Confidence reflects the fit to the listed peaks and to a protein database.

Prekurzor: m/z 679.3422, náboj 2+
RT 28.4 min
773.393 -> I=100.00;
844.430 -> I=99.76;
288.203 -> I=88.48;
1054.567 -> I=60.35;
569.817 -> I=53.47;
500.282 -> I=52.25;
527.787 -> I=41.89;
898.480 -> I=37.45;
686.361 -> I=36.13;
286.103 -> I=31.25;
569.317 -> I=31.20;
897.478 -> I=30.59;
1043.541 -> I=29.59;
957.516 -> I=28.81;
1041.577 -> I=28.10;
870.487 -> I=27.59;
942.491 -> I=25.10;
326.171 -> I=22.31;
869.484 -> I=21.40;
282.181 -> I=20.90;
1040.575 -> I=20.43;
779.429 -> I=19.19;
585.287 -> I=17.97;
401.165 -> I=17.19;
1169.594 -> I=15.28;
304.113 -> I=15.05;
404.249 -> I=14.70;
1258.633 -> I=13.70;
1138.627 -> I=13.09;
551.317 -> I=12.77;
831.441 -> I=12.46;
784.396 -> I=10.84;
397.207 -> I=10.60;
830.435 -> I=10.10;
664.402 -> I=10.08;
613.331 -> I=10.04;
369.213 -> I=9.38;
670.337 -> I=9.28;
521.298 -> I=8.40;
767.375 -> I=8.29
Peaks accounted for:
288.203	y2
500.282	y4
686.361	y5
773.393	y6
844.430	y7
957.516	y8
1054.567	y9
527.787	y9^2
1169.594	y10
304.113	b3
401.165	b4
585.287	b6
286.103	b3-H2O
670.337	parent-H2O^2
282.181	internal-PLA
326.171	internal-DPL
369.213	internal-PLAS
397.207	internal-DPLA
Peptide call: STDPLASWPDLR
Conf.: 0.99
Other contenders: none in contention
Calculated monoisotopic mass: 1356.6674 Da | Precursor error: +1.8 ppm | Backbone bonds with an ion: 8 of 11 | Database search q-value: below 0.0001
Apparently also in the isolation window: VGSATYDLFSLGK (2+, m/z 679.35): y4 404.249, y5 551.317, y6 664.402, y7 779.429, y8 942.491, y9 1043.541, y12 1258.633

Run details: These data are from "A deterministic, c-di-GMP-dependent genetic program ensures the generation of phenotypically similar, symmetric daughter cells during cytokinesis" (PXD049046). Sample origin: Myxococcus xanthus. Cells with biotin 100 µM and cephalexin 35 µg/ml for 4 h; RIPA lysis, streptavidin bead enrichment, on-bead trypsin digest, C18 desalting; nanoLC C18 40 min gradient, Orbitrap Exploris 480, data-dependent acquisition. Recorded for this sample: material: cells; treatment: biotin 100 µM and cephalexin 35 µg/ml; time: 4 h; medium: 1% CTT liquid medium; extract: streptavidin enrichment of biotinylated proteins, on-bead tryptic digest. Digested with trypsin. Recorded with HCD fragmentation (instrument: Orbitrap Exploris 480).